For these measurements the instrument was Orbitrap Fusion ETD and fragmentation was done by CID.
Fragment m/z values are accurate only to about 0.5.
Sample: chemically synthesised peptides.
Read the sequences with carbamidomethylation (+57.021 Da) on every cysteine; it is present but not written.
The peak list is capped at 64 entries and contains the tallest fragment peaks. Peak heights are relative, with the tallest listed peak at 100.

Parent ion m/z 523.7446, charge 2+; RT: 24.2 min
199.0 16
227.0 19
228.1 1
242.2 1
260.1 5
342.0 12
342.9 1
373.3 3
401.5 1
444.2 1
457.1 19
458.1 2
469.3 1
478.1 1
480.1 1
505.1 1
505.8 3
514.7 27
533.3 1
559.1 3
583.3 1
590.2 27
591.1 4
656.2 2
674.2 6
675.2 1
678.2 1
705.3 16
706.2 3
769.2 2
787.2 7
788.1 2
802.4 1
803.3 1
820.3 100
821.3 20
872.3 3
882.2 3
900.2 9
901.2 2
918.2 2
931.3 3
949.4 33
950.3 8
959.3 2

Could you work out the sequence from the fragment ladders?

The precursor at m/z 523.7446, charge 2+, has a neutral mass of 1045.475 Da.

The y ladder begins at 19.018 (water plus a proton) and is read from the C-terminus:
y2 260.1: +241.1 = a gap, perhaps K/Q + L/I
y3 373.3: +113.2 = L/I
y5 590.2: +216.9 = a gap, perhaps C(+57.02) + G
y6 705.3: +115.1 = D
y7 820.3: +115.0 = D
y8 949.4: +129.1 = E
From the final y ion to the whole peptide (MH+): 97.1 = P

In the b series, reading runs from the N-terminus and begins at a proton (1.007):
b2 227.0: +226.0 = a gap, perhaps E + P, or L/I + L/I
b3 342.0: +115.0 = D
b4 457.1: +115.1 = D
b6 674.2: +217.1 = a gap, perhaps C(+57.02) + G
b7 787.2: +113.0 = L/I
b8 900.2: +113.0 = L/I
Last b ion to whole peptide (MH+, less water): 128.3 = K/Q

These steps get as far as PEDD[gap 217.1]LL(K/Q), leaving the gaps open. L stands for leucine or isoleucine, which have the same mass.

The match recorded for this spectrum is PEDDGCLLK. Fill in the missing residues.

GC(+57.02) accounts for the 217.1 gap (calc. 217.052).
The whole peptide comes to 1045.475 Da, against 1045.475 measured.

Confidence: 99%
Annotation: a2 199.0, b2 227.0, y2 260.1, b3 342.0, y3 373.3, b4 457.1, b4 M+1 458.1, precursor-H2O²⁺ 514.7, y5 590.2, y5 M+1 591.1, b6-H2O 656.2, b6 674.2, b6 M+1 675.2, y6 705.3, y6 M+1 706.2, b7-H2O 769.2, b7 787.2, b7 M+1 788.1, y7 820.3, y7 M+1 821.3, a8 872.3, b8-H2O 882.2, b8 900.2, b8 M+1 901.2, y8-H2O 931.3, y8 949.4, y8 M+1 950.3